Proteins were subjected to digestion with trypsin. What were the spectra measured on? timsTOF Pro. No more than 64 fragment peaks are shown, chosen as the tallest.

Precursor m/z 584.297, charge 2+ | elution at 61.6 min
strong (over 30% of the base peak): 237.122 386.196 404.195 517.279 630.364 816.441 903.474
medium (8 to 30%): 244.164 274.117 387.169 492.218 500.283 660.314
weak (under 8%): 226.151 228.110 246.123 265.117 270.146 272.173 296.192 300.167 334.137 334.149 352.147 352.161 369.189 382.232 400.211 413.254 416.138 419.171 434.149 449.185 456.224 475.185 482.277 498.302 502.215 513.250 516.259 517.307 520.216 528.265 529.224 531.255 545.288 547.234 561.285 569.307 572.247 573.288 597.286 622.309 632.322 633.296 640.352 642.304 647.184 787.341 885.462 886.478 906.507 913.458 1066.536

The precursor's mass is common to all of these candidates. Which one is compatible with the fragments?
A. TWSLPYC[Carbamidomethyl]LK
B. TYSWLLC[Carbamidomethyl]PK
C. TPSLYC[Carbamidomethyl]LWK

B fits best. Matched b and y ions: 1 for A, 9 for B and 1 for C.

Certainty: firm
What each peak is:
y2 +PK: 244.16
y3 +C[Carbamidomethyl]: 404.20
y4 +L: 517.28
y5 +L: 630.36
y6 +W: 816.44
y7 +S: 903.47
y8 +Y: 1066.54
b2 +TY: 265.12
b3 +S: 352.15
y3-NH3: 387.17
y6-NH3 2+: 400.21
y7-H2O: 885.46
b3-H2O: 334.14
b4-H2O: 520.22
b5-H2O: 633.30
a2: 237.12
int(SW-CO): 246.12
int(WL-CO): 272.17
int(SW): 274.12
int(WL): 300.17
int(WLL): 413.25
int(SWLL): 500.28